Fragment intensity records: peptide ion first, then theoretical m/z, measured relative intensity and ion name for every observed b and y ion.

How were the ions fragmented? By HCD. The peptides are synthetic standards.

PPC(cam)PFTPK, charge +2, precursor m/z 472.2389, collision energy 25
147.113 / 500 y1
195.113 / 500 b2
244.166 / 5601 y2
345.213 / 300 y3
355.143 / 1000 b3
375.186 / 1200 y6²⁺
423.713 / 10000 y7²⁺
589.334 / 2500 y5
599.265 / 800 b5
700.312 / 5801 b6
749.365 / 1500 y6
846.418 / 4700 y7

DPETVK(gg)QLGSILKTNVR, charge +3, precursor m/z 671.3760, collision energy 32
175.119 / 1327 y1
213.087 / 4081 b2
274.187 / 306 y2
309.190 / 612 y5²⁺
342.130 / 3777 b3
365.732 / 1122 y6²⁺
388.230 / 1020 y3
422.274 / 612 y7²⁺
443.177 / 2347 b4
456.725 / 102 b7²⁺
465.790 / 919 y8²⁺
489.278 / 5919 y4
494.301 / 2857 y9²⁺
542.246 / 817 b5
550.843 / 2347 y10²⁺
585.293 / 102 b10²⁺
614.872 / 3062 y11²⁺
617.373 / 7245 y5
730.457 / 6736 y6
735.941 / 10000 y12²⁺
784.384 / 510 b6
785.475 / 5102 y13²⁺
835.999 / 8366 y14²⁺
843.541 / 1735 y7
900.521 / 3572 y15²⁺
930.573 / 1837 y8
949.047 / 306 y16²⁺
987.595 / 6223 y9
1025.526 / 306 b8
1100.679 / 3266 y10
1169.580 / 204 b10
1228.737 / 1837 y11
1470.875 / 204 y12

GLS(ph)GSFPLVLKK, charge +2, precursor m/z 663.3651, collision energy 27
147.113 / 2200 y1
171.113 / 1400 b2
275.208 / 3101 y2
338.111 / 1700 b3
388.292 / 5000 y3
422.786 / 400 y7²⁺
482.165 / 400 b5
487.360 / 1801 y4
494.813 / 1300 y9²⁺
578.312 / 3899 y10²⁺
600.444 / 500 y5
697.497 / 10000 y6
844.565 / 5498 y7
931.598 / 2500 y8
938.438 / 300 b9
988.619 / 4600 y9
1155.617 / 1400 y10

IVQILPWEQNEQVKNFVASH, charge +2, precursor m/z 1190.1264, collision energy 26
156.077 / 1600 y1
213.160 / 400 b2
243.109 / 1400 y2
314.146 / 1801 y3
341.218 / 7598 b3
413.214 / 600 y4
454.302 / 10000 b4
560.283 / 400 y5
567.386 / 4199 b5
664.439 / 200 b6
674.326 / 800 y6
765.371 / 100 y13²⁺
802.421 / 1200 y7
850.519 / 200 b7
901.489 / 400 y8
906.937 / 8398 y15²⁺
963.479 / 3401 y16²⁺
979.561 / 400 b8
1020.021 / 1200 y17²⁺
1029.548 / 400 y9
1033.557 / 100 b17²⁺
1069.076 / 100 b18²⁺
1084.050 / 1500 y18²⁺
1107.620 / 200 b9
1112.592 / 200 b19²⁺
1133.584 / 300 y19²⁺
1158.590 / 400 y10
1272.633 / 600 y11
1350.705 / 200 b11
1400.692 / 800 y12
1529.734 / 600 y13
1577.832 / 200 b13
1715.814 / 200 y14
1812.866 / 5098 y15
1925.950 / 600 y16
1967.039 / 100 b16